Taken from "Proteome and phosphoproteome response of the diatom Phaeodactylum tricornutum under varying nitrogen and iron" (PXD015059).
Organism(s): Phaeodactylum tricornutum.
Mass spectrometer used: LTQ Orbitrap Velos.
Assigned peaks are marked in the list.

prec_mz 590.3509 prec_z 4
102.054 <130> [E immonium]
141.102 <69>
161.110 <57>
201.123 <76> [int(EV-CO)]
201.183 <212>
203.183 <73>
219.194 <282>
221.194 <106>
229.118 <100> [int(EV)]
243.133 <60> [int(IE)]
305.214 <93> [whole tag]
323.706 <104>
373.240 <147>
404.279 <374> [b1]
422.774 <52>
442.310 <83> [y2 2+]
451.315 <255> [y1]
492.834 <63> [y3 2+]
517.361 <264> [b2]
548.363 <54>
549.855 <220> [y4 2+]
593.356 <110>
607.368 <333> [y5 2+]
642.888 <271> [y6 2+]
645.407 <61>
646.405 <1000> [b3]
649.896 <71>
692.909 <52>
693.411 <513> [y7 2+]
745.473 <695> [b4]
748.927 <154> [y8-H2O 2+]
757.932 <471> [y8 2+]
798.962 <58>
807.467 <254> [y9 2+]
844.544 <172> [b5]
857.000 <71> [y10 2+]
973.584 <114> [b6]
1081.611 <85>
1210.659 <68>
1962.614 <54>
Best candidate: (+304.21)-VIEVVETADNTK(+304.21)K(+304.21), very strong, 99%
Modifications: an iTRAQ 8-plex tag on the N-terminus, an iTRAQ 8-plex tag on K12 and an iTRAQ 8-plex tag on K13 | Chemical formula: C83[13C]21H180N25[15N]3O32 | Theoretical neutral mass: 2357.3934 Da | Bonds covered: 12 of 12 | Residues the ladder does not order: none